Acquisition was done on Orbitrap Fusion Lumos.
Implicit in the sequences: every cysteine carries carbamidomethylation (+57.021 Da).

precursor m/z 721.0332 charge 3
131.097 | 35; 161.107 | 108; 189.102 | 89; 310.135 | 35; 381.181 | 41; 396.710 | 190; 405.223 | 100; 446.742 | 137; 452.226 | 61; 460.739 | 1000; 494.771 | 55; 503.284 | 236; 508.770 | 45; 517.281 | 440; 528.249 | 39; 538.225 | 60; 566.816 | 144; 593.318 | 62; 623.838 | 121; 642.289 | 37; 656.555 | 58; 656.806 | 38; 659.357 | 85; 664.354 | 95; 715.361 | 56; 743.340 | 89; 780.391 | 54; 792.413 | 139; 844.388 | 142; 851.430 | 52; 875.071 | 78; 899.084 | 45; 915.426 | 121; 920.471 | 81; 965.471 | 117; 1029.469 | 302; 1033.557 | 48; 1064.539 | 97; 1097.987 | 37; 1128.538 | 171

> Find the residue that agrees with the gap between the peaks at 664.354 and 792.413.
They sit 128.059 apart, and that matches glutamine (Q) (residue mass 128.059).

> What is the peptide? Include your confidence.
ALRDHAQQIVNATTNFM[Oxidation]SK
Assignment confidence: 99%
Other possibilities: n/a

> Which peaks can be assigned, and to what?
381.181 (y3), 528.249 (y4), 642.289 (y5), 743.340 (y6), 844.388 (y7), 915.426 (y8), 1029.469 (y9), 1128.538 (y10), 593.318 (b5), 664.354 (b6), 792.413 (b7), 396.710 (b7++), 920.471 (b8), 460.739 (b8++), 1033.557 (b9), 517.281 (b9++), 566.816 (b10++), 623.838 (b11++), 659.357 (b12++), 780.391 (y7-CH4SO), 851.430 (y8-CH4SO), 965.471 (y9-CH4SO), 1064.539 (y10-CH4SO), 452.226 (b8-NH3++), 508.770 (b9-NH3++), 715.361 (parent-NH3+++)